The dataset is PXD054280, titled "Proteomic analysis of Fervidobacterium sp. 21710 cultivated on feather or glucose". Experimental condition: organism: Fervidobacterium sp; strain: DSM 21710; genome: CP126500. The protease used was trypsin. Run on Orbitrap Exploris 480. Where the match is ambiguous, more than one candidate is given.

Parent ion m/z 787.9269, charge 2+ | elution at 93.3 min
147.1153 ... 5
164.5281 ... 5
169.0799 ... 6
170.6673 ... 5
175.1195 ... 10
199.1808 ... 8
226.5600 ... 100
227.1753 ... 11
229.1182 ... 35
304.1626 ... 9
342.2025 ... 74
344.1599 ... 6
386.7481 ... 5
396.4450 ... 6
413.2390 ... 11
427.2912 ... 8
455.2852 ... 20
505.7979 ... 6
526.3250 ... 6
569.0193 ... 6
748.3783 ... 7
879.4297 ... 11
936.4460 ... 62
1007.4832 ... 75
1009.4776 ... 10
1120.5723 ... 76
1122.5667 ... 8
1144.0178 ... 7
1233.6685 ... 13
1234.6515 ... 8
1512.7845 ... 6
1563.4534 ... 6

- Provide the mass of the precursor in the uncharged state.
  1573.839 Da; that is (m/z − 1.00728) times 2.

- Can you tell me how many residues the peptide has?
  The peptide is 14 residues long.

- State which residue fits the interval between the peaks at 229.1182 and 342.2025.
  A residue mass of 113.0841, that of leucine or isoleucine (L/I), matches the observed gap of 113.0843.

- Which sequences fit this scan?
  IDLIIAGMTITEER 99%

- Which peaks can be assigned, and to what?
  y1 (175.12); y2 (304.16); y6 (748.38); y7 (879.43); y8 (936.45); y9 (1007.48); y10 (1120.57); y11 (1233.67); b2 (229.12); b3 (342.20); b4 (455.29); a4 (427.29); internal LI-CO (199.18); internal LI (227.18)

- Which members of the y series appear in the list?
  y1, y2, y6, y7, y8, y9, y10 and y11.